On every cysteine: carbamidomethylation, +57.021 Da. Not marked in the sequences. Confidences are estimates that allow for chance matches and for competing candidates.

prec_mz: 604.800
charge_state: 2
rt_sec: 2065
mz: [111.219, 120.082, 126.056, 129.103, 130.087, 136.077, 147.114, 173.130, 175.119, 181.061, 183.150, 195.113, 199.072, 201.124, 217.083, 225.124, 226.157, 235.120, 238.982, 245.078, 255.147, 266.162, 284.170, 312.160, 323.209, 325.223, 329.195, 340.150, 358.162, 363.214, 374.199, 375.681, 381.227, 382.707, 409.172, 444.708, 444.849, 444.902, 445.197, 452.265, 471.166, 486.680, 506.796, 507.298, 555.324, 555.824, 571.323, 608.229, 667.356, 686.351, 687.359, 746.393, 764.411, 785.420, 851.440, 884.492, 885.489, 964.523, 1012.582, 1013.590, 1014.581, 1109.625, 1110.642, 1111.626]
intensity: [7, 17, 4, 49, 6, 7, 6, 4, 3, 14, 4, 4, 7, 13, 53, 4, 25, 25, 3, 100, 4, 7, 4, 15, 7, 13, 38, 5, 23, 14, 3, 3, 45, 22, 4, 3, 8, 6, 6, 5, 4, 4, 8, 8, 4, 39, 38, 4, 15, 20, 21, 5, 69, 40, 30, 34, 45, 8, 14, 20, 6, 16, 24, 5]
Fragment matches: 129.103 is y1-H2O, 130.087 is y1-NH3, 147.114 is y1, 217.083 is a2, 245.078 is b2, 266.162 is y2-H2O, 284.170 is y2, 340.150 is b3-H2O, 358.162 is b3, 363.214 is y3-H2O, 374.199 is y7-NH3^2, 381.227 is y3, 382.707 is y7^2, 445.197 is b4, 452.265 is y4, 667.356 is y6, 746.393 is y7-H2O, 764.411 is y7, 851.440 is y8, 964.523 is y9
Candidates, best first:
1) DELSPNTAPHK 0.99
PTMs: none
Molecular formula: C51H81N15O19
Theoretical neutral mass: 1207.5833 Da
Cleavages seen: 8 of 10
Taxon: Homo sapiens
Precursor neutral mass: 1207.585 Da
Order not fixed by the main ion series: D1-E2, N6-T7

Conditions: The sample under study is from Homo sapiens. Ions fragmented via HCD.